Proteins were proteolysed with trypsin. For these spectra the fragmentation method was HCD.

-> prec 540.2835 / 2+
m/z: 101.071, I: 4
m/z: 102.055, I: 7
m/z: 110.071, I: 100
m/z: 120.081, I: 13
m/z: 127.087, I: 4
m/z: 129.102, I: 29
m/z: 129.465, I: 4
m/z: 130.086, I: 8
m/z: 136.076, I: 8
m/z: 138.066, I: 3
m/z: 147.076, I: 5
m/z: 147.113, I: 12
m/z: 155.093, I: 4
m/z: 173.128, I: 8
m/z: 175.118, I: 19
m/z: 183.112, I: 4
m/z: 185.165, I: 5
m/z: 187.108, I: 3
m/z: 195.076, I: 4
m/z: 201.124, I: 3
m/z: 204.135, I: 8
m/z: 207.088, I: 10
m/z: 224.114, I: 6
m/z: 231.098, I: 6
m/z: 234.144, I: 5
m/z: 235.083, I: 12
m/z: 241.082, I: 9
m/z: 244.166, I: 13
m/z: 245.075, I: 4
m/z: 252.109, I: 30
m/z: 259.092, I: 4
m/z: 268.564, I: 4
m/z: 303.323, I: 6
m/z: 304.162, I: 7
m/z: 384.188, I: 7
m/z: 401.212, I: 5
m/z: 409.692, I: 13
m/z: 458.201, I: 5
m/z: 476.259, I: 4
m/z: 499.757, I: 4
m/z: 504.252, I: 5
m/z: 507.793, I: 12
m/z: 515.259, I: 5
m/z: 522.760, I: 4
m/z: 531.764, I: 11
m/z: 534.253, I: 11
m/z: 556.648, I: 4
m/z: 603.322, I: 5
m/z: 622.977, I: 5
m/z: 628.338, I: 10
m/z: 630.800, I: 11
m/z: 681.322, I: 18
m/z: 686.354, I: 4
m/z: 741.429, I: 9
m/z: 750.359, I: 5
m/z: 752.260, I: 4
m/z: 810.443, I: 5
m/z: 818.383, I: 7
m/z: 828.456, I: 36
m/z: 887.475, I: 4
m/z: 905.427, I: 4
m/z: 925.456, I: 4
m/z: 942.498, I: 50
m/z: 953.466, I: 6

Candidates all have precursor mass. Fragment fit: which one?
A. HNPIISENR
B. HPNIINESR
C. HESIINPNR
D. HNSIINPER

Answer: D

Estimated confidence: secure, 99%
Fragment matches: 102.06 -> immonium E, 110.07 -> immonium H, 173.13 -> int SI-CO, 175.12 -> y1, 183.11 -> int SI-H2O, 201.12 -> int SI, 224.11 -> a2, 235.08 -> b2-NH3, 252.11 -> b2, 304.16 -> y2, 384.19 -> y3-NH3, 401.21 -> y3, 515.26 -> y4, 531.76 -> p-NH3 2+, 628.34 -> y5, 741.43 -> y6, 810.44 -> y7-H2O, 828.46 -> y7, 942.50 -> y8